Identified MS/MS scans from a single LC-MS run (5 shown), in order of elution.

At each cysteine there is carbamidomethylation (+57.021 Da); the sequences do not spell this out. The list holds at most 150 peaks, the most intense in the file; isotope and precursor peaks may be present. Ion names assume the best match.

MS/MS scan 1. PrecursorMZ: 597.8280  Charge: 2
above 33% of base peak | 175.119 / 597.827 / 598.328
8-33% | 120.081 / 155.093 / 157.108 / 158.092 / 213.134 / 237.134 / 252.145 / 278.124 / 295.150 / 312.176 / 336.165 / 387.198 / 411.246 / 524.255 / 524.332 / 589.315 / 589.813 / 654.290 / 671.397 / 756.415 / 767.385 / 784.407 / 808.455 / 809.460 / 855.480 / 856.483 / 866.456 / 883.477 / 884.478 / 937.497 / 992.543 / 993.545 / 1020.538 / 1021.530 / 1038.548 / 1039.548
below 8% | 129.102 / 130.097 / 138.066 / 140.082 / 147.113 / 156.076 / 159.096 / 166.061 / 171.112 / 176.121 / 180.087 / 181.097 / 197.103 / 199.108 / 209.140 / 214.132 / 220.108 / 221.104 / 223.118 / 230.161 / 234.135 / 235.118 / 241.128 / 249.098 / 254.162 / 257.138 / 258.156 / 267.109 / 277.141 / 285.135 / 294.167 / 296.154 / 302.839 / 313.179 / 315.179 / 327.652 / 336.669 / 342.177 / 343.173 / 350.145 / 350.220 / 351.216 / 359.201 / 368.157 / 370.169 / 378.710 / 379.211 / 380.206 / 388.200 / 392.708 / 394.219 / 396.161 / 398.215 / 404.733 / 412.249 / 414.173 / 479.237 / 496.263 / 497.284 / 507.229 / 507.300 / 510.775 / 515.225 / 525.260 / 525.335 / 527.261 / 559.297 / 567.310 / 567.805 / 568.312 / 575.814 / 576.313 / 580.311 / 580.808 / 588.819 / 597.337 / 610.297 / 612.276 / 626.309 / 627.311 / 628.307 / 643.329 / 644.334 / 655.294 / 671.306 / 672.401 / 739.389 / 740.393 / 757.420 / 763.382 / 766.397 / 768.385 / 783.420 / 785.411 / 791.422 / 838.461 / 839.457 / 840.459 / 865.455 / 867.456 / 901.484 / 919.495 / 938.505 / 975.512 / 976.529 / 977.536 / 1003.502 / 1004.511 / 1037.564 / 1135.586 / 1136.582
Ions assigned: 175.12 -> y1; 312.18 -> y2; 411.25 -> y3; 524.33 -> y4; 671.40 -> y5; 808.46 -> y6; 404.73 -> y6++; 937.50 -> y7; 1038.55 -> y8; 258.16 -> b2; 387.20 -> b3; 524.26 -> b4; 336.17 -> b5++; 784.41 -> b6; 392.71 -> b6++; 883.48 -> b7; 1020.54 -> b8; 510.78 -> b8++; 157.11 -> y1-H2O; 158.09 -> y1-NH3; 294.17 -> y2-H2O; 295.15 -> y2-NH3; 394.22 -> y3-NH3; 507.30 -> y4-NH3; 791.42 -> y6-NH3; 919.50 -> y7-H2O; 241.13 -> b2-NH3; 370.17 -> b3-NH3; 507.23 -> b4-NH3; 654.29 -> b5-NH3; 327.65 -> b5-NH3++; 766.40 -> b6-H2O; 767.39 -> b6-NH3; 866.46 -> b7-NH3; 1003.50 -> b8-NH3; 230.16 -> a2; 359.20 -> a3; 496.26 -> a4; 756.42 -> a6; 855.48 -> a7; 992.54 -> a8; 588.82 -> prec-H2O++; 589.32 -> prec-NH3++; 597.83 -> prec++; 209.14 -> int. VH-CO; 237.13 -> int. VH; 249.10 -> int. EH-H2O; 257.14 -> int. HF-CO; 267.11 -> int. EH; 285.14 -> int. HF; 350.15 -> int. TEH-H2O; 350.22 -> int. IVH; 368.16 -> int. TEH; 398.22 -> int. HFI; 497.28 -> int. HFIV; 515.23 -> int. TEHF; 527.26 -> int. EHFI; 120.08 -> imm(F); 159.10 -> y1-NH3 isotope; 176.12 -> y1 isotope; 296.15 -> y2-NH3 isotope; 313.18 -> y2 isotope; 336.67 -> b5++ isotope; 388.20 -> b3 isotope; 412.25 -> y3 isotope; 525.26 -> b4 isotope; 525.34 -> y4 isotope; 589.81 -> prec-NH3++ isotope; 598.33 -> prec++ isotope; 655.29 -> b5-NH3 isotope; 672.40 -> y5 isotope; 757.42 -> a6 isotope; 768.39 -> b6-NH3 isotope; 785.41 -> b6 isotope; 809.46 -> y6 isotope; 856.48 -> a7 isotope; 867.46 -> b7-NH3 isotope; 884.48 -> b7 isotope; 938.51 -> y7 isotope; 993.55 -> a8 isotope; 1039.55 -> y8 isotope
Proposed peptides: {"RTEHFIVHR": "confident"}
Mods: none

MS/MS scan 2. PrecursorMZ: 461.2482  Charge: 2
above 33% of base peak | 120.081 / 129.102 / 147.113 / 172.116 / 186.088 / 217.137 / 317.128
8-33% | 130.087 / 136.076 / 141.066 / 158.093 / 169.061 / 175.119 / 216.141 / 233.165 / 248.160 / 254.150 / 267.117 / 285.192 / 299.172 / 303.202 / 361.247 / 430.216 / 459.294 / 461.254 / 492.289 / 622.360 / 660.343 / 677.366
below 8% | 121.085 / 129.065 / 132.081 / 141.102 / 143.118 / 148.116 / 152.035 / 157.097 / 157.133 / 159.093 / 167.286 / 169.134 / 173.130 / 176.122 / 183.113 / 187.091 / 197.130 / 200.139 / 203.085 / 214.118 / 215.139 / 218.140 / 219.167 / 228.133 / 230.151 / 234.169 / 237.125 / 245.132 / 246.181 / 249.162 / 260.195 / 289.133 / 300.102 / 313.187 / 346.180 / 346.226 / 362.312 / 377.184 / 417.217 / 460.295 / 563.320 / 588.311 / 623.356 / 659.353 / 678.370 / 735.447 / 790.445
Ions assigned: 147.11 -> y1; 248.16 -> y2; 361.25 -> y3; 492.29 -> y4; 563.32 -> y5; 677.37 -> y6; 790.45 -> y7; 245.13 -> b2; 430.22 -> b4; 129.10 -> y1-H2O; 130.09 -> y1-NH3; 230.15 -> y2-H2O; 659.35 -> y6-H2O; 660.34 -> y6-NH3; 217.14 -> a2; 317.13 -> int. NAM; 346.18 -> int. MIT; 417.22 -> int. AMIT; 148.12 -> y1 isotope; 218.14 -> a2 isotope; 249.16 -> y2 isotope; 678.37 -> y6 isotope
Proposed peptides: {"MINAMITK": "confident"}
Mods: none
Further peaks fit a co-eluting peptide: ANLYGVGVK, 2+, precursor 460.76. Ions: 186.09 -> b2; 246.18 -> y2; 299.17 -> b3; 303.20 -> y3; 459.29 -> y5; 622.36 -> y6

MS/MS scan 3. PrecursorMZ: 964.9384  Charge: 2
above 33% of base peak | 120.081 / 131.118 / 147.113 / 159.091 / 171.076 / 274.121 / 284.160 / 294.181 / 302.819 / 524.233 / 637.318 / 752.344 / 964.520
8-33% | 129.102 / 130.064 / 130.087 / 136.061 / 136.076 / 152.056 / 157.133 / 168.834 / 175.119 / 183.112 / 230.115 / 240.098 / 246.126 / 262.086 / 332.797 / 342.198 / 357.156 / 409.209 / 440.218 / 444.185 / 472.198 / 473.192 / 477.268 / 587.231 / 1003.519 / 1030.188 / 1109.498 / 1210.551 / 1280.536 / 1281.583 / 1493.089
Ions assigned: 147.11 -> y1; 294.18 -> y2; 409.21 -> y3; 524.23 -> y4; 637.32 -> y5; 752.34 -> y6; 1109.50 -> y9; 1210.55 -> y10; 1281.58 -> y11; 274.12 -> b2; 129.10 -> y1-H2O; 130.09 -> y1-NH3; 357.16 -> b3-H2O; 444.19 -> b4-H2O; 246.13 -> a2; 230.12 -> int. TQ; 262.09 -> int. CT; 120.08 -> imm(F); 159.09 -> imm(W)
Proposed peptides: {"LCTSWATTQQDIDDFK": "confident"}
Mods: only the fixed ones

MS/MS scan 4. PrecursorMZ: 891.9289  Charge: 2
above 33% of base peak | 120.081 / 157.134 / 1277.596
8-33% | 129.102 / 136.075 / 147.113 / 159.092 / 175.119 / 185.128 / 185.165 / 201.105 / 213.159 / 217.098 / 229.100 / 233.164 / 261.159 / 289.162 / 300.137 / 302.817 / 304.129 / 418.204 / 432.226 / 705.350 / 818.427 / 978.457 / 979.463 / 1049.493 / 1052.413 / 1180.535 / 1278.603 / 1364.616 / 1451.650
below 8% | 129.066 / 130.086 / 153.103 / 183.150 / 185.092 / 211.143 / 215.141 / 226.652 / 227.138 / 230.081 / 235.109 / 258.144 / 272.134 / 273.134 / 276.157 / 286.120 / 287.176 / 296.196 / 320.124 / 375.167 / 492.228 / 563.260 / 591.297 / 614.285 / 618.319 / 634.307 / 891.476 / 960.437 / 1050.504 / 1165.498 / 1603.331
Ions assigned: 175.12 -> y1; 289.16 -> y2; 418.20 -> y3; 618.32 -> y5; 705.35 -> y6; 818.43 -> y7; 978.46 -> y8; 1049.49 -> y9; 1180.54 -> y10; 1277.60 -> y11; 1364.62 -> y12; 1451.65 -> y13; 185.13 -> b2; 272.13 -> y2-NH3; 960.44 -> y8-H2O; 157.13 -> a2; 185.09 -> int. SP; 201.11 -> int. PM-CO; 217.10 -> int. FS-H2O; 229.10 -> int. PM; 233.16 -> int. LF-CO; 235.11 -> int. FS; 261.16 -> int. LF; 300.14 -> int. PMA; 120.08 -> imm(F); 979.46 -> y8 isotope; 1050.50 -> y9 isotope; 1278.60 -> y11 isotope
Proposed peptides: {"ALFSSPMACLSTVENR": "confident"}
Mods: only the fixed ones

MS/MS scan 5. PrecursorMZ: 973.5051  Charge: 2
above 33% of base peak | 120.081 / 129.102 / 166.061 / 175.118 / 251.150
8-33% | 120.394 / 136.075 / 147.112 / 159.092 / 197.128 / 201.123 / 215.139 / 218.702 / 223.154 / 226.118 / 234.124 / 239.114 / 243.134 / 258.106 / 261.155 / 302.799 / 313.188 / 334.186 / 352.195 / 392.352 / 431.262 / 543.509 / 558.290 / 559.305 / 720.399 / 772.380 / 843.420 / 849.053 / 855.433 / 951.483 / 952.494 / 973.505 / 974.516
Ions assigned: 147.11 -> y1; 261.16 -> y2; 431.26 -> y4; 251.15 -> b2; 352.20 -> b3; 843.42 -> b14++; 129.10 -> y1-H2O; 334.19 -> b3-H2O; 223.15 -> a2; 973.51 -> prec++; 120.08 -> imm(F)
Proposed peptides: {"IHTFQEEIEFIQGLNK": "fairly confident"}
Mods: none

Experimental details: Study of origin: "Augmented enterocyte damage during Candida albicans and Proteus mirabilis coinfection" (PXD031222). The study's record names Candida albicans and Proteus mirabilis HI4320. Recorded for this sample: strain: HI4320; medium: KBM cell culture medium; treatment: none (unconditioned medium); time: 5 h. Proteolysis was carried out with trypsin. Data acquired on Q Exactive HF.